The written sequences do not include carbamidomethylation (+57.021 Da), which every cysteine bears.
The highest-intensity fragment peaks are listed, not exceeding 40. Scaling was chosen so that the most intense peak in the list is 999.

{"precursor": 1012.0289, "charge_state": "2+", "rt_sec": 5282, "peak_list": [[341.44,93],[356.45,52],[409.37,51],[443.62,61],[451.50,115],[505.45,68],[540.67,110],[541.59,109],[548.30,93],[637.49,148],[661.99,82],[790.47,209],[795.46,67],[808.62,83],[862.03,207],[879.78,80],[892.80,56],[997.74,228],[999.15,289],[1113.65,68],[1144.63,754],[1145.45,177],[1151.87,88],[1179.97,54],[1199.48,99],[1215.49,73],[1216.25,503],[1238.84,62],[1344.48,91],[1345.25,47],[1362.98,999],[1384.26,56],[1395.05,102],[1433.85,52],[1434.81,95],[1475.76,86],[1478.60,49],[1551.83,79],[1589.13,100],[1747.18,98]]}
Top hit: ASFELIFAFDEVISLGHK, probability 0.90
Mods: none | Calculated mass: 2022.0462 Da | Precursor error: -1.5 ppm | Intensity explained: 54% | Backbone bonds with an ion: 7 of 17 | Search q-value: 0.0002 | Observed mass: 2022.043 Da | Residues the ladder does not order: A1-E4, D10-L15, G16-K18
Assignments: 341.44: y3, 997.74: y9, 1144.63: y10, 1362.98: y12, 1475.76: y13, 1589.13: y14, 548.30: b5, 808.62: b7, 879.78: b8, 637.49: y6-NH3, 790.47: b7-H2O, 1551.83: b14-H2O, 1113.65: a10, 1145.45: y10 isotope

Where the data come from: The material is from Arabidopsis thaliana. Recorded for this sample: material: plasma membrane fraction, GFP-trap co-immunoprecipitate. Digestion was done with trypsin. The peptide ions were fragmented by CID; the mass spectrometer was LTQ Orbitrap Elite. MS2 resolution: low (0.5 m/z tolerance).